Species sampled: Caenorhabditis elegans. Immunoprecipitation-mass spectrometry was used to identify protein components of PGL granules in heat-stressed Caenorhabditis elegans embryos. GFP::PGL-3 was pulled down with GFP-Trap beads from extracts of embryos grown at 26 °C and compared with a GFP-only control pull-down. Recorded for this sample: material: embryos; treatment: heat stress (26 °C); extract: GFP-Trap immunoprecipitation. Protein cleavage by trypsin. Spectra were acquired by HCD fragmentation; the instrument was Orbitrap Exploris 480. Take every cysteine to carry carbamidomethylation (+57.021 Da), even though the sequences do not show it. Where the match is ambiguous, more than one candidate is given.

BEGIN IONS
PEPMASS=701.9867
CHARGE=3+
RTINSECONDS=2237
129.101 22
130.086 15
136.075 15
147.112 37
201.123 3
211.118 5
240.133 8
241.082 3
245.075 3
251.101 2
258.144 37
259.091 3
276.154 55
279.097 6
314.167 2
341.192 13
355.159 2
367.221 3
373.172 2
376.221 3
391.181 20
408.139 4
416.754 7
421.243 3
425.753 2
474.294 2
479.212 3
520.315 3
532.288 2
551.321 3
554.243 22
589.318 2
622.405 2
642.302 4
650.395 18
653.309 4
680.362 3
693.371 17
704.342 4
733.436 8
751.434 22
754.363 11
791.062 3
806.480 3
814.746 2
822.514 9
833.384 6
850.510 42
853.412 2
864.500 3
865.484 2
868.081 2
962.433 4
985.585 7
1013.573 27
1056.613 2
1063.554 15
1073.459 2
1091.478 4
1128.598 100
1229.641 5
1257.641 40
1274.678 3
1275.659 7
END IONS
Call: IAEVDNLEEEEEDDEVVK
Posterior probability: 90%
Modifications: none
Molecular formula: C87H138N20O40
Calculated monoisotopic mass: 2102.9379 Da
Cleavages seen: 9 of 17
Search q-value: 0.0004
Observed mass: 2102.938 Da
Order not fixed by the main ion series: I1-E3, V4-N6, L7-E9, E15-V17
Marked peaks: y(1)-18 (129.101), y(1)-17 (130.086), y(1) (147.112), b(3) (314.167), y(4) (474.294), y(5) (589.318), b(6) (642.302), y(6) (704.342), y(7) (833.384), y(8) (962.433), y(9)-18 (1073.459), y(9) (1091.478)